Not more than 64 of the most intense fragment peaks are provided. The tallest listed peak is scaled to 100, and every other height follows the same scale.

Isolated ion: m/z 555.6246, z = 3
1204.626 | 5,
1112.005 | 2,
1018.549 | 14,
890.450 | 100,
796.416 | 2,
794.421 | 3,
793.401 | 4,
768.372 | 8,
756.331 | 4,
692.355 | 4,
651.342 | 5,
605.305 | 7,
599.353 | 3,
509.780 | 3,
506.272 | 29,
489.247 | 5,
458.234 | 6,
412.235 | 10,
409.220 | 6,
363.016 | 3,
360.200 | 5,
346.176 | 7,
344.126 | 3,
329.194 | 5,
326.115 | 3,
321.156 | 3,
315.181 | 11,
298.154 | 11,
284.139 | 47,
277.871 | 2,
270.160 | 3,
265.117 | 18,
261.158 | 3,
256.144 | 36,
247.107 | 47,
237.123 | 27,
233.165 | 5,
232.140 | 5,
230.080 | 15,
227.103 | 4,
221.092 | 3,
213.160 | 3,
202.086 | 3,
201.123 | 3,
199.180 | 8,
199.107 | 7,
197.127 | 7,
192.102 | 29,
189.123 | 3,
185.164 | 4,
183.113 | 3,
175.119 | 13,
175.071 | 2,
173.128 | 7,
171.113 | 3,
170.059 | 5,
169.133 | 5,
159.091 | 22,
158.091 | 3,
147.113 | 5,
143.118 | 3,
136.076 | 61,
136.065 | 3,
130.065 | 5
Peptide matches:
#1 YTVPWKPTWPAYR 99%
Error: +0.5 ppm | Share of listed intensity explained: 74% | Species: Mus musculus | Observed mass: 1663.852 Da | Stretches of unproven order: Y1-T2, A11-Y12
Fragment assignments: y(7) 890.450, immonium Y 136.076, internal PW 284.139, b(2)-H2O 247.107, internal PW-CO 256.144, y(4) 506.272, a(2) 237.123, immonium W 159.091, b(2) 265.117, y(8) 1018.549, y(1) 175.119, internal WK 315.181, internal PWK 412.235, b(3)-H2O 346.176, internal TV-CO 173.128, internal PT 199.107, internal VP 197.127, y(3) 409.220, y(9) 1204.626, y(4)-NH3 489.247, internal VP-CO 169.133, y(10)++ 651.342, y(6) 793.401, y(5) 692.355, y(1)-NH3 158.091, y(8)++ 509.780, internal PT-CO 171.113, y(2)-NH3 321.156, internal TV 201.123, internal TV-H2O 183.113, internal PWKPTW 796.416

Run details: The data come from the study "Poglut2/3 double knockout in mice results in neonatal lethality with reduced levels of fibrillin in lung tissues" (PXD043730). organism=Mus musculus. Digestion enzyme: trypsin. Instrument used: Q Exactive. Fragmentation used: HCD.